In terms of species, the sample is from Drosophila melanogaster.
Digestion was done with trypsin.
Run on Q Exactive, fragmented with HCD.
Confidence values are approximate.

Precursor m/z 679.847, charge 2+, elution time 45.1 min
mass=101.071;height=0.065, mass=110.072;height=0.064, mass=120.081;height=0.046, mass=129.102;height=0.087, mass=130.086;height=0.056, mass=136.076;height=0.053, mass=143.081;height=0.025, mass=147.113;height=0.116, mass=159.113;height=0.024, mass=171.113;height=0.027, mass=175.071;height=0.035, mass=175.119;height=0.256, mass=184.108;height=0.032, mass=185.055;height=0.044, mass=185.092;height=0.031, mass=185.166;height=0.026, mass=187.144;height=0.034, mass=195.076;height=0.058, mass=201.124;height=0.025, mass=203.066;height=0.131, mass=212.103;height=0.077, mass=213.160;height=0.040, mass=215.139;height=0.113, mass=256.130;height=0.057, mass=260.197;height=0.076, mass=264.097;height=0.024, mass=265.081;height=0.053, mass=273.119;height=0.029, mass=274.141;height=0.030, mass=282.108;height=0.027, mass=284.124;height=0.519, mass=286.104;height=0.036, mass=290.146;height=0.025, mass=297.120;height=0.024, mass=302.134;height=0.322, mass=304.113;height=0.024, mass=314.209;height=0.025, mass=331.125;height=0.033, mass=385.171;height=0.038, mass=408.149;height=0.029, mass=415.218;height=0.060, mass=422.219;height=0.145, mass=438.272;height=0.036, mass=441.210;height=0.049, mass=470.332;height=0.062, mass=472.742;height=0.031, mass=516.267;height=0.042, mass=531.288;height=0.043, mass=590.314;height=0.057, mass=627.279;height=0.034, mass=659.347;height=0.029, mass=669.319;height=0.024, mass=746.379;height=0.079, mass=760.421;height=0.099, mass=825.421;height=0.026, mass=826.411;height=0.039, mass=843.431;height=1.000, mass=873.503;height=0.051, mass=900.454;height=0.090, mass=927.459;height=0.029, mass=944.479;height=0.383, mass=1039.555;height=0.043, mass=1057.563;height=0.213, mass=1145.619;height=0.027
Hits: {"DSVLTPSQQIDR": "very high"}
Cleavages seen: 9 of 11
Taxon: Drosophila melanogaster
Marked peaks: imm Q = 101.071, a2 = 175.071, y1 = 175.119, b2-18 = 185.055, int(PS) = 185.092, int(VL-28) = 185.166, int(LT-28) = 187.144, b2 = 203.066, int(VL) = 213.160, int(LT) = 215.139, y2-17 = 273.119, a3 = 274.141, b3-18 = 284.124, y2 = 290.146, b3 = 302.134, int(VLT) = 314.209, b4 = 415.218, y7^2+ = 422.219, int(PSQQ) = 441.210, y8^2+ = 472.742, b5 = 516.267, y4 = 531.288, y5 = 659.347, int(PSQQID) = 669.319, y6 = 746.379, y7-18 = 825.421, y7-17 = 826.411, y7 = 843.431, y8-17 = 927.459, y8 = 944.479, y9-18 = 1039.555, y9 = 1057.563